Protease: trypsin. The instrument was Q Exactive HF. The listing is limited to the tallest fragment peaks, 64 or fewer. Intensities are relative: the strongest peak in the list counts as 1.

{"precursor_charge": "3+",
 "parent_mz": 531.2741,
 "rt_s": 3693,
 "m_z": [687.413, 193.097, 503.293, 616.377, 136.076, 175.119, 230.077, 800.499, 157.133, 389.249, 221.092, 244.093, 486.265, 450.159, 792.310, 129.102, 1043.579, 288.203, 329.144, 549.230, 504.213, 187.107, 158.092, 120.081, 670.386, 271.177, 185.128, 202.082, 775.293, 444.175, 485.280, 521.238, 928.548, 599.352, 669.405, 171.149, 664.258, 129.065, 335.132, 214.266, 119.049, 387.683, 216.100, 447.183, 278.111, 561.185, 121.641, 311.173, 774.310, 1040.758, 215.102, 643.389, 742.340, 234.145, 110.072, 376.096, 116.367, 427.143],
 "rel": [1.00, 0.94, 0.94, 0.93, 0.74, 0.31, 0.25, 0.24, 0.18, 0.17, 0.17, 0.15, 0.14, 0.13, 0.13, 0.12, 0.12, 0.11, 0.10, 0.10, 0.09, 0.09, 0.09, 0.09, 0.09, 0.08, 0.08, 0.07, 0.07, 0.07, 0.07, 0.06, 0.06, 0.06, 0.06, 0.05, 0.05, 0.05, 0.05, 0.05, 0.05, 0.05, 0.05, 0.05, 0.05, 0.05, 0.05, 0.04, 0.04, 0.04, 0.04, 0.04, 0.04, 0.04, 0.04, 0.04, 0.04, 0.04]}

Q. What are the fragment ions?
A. 136.076 Y immonium | 157.133 int LA-CO | 158.092 y1-NH3 | 175.119 y1 | 185.128 int LA | 187.107 int DV-CO | 193.097 a2 | 202.082 int ND-CO | 215.102 int DV | 221.092 b2 | 230.077 int ND | 244.093 int DQ | 271.177 y2-NH3 | 278.111 int YN | 288.203 y2 | 329.144 int NDV | 335.132 b3 | 389.249 y3 | 450.159 b4 | 485.280 y4-H2O | 486.265 y4-NH3 | 503.293 y4 | 521.238 a5 | 549.230 b5 | 599.352 y5-NH3 | 616.377 y5 | 664.258 b6 | 669.405 y6-H2O | 670.386 y6-NH3 | 687.413 y6 | 774.310 b7-H2O | 775.293 b7-NH3 | 792.310 b7 | 800.499 y7 | 928.548 y8 | 1043.579 y9

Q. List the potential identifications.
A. GYNDVDQLAINTIR (confident)

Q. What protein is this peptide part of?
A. Transketolase (ASPBRDRAFT_194499, A0A1L9UPI5), residues 2 to 15.

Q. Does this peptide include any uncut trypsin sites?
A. No missed sites.

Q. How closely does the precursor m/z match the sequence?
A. The expected m/z is 531.2740, making the error +0.2 ppm.

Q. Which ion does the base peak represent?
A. It is y6 at m/z 687.413: the last 6 residues (AINTIR), charge 1+.